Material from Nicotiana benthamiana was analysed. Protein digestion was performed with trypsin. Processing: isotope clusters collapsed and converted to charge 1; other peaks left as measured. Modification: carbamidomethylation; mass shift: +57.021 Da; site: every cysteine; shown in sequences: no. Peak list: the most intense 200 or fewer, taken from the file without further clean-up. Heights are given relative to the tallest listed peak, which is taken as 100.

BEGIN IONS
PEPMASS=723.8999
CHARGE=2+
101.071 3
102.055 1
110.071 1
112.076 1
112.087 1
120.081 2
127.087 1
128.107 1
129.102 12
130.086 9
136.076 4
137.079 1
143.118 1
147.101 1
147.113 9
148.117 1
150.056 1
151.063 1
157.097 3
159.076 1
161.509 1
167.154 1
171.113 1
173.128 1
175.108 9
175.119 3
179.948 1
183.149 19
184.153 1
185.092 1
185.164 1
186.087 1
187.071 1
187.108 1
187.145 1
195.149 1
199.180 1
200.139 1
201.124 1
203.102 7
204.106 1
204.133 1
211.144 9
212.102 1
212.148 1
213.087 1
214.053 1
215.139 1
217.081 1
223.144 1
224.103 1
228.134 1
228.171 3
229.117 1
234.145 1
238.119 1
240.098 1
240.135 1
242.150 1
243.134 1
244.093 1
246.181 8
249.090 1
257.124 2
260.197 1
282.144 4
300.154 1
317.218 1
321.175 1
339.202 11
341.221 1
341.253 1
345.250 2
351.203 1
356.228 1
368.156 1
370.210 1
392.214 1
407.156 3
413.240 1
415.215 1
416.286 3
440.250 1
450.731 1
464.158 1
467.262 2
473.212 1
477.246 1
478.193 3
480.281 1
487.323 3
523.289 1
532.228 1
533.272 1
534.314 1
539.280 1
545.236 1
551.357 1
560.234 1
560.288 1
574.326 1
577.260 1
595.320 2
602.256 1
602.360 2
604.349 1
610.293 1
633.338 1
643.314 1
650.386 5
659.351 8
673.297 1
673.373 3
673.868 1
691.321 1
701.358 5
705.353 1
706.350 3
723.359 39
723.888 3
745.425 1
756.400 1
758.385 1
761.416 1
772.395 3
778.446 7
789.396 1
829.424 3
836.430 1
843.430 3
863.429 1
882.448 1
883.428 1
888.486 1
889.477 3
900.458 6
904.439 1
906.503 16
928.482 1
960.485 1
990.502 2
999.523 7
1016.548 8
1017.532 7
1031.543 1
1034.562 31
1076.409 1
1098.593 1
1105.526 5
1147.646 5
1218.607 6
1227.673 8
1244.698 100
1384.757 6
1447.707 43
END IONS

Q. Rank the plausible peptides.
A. TTPIQQQYAAVVK (99%)

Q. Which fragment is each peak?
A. y1 (147.113), y2 (246.181), y3 (345.250), y4 (416.286), y5 (487.323), y6 (650.386), y7 (778.446), y8 (906.503), y9 (1034.562), y10 (1147.646), y10^2 (574.326), y11 (1244.698), y12^2 (673.373), b2 (203.102), b3 (300.154), b4 (413.240), b8 (960.485), y1-H2O (129.102), y1-NH3 (130.086), y2-H2O (228.171), y7-NH3 (761.416), y8-NH3 (889.477), y9-NH3 (1017.532), y11-NH3 (1227.673), b2-H2O (185.092), b3-H2O (282.144), b5-H2O (523.289), a2 (175.108), AV-CO internal (143.118), AV internal (171.113), PI-CO internal (183.149), PI internal (211.144), IQ internal (242.150), QQ internal (257.124), PIQ internal (339.202), AAVV internal (341.221), IQQ internal (370.210), TPIQ internal (440.250), PIQQ internal (467.262), PIQQQ internal (595.320), PIQQQY internal (758.385), Q immonium (101.071), Y immonium (136.076), Y immonium M+1 (137.079), y1 M+1 (148.117), PI-CO internal M+1 (184.153), b2 M+1 (204.106), PI internal M+1 (212.148)